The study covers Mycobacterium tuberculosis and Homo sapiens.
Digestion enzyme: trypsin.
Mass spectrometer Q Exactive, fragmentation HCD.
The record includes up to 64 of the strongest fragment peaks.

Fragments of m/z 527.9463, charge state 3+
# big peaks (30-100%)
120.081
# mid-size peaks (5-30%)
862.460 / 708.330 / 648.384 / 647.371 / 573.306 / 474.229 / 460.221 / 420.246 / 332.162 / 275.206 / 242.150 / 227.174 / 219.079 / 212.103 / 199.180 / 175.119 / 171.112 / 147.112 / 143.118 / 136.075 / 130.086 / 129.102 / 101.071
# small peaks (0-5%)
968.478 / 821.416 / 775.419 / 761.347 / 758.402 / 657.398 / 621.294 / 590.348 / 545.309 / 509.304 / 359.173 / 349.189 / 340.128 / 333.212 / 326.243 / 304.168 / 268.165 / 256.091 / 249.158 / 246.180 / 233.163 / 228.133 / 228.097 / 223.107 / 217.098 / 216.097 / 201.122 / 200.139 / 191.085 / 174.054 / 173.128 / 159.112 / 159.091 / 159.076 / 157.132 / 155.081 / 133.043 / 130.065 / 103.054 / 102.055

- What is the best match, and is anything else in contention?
  1. M(+15.99)ALQIFSQGGISSVK 99%

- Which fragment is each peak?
  101.071 immonium Q; 120.081 immonium F; 129.102 y1-H2O; 130.086 y1-NH3; 143.118 GI-CO internal; 147.112 y1; 155.081 b2-CH4SO; 171.112 GI internal; 173.128 IS-CO internal; 191.085 a2; 201.122 IS internal; 216.097 SQ internal; 219.079 b2; 228.133 GGI internal; 242.150 LQ internal; 246.180 y2; 268.165 b3-CH4SO; 304.168 a3; 332.162 b3; 333.212 y3; 420.246 y4; 460.221 b4; 509.304 b5-CH4SO; 545.309 a5; 573.306 b5; 590.348 y6; 647.371 y7; 758.402 y8-NH3; 862.460 y9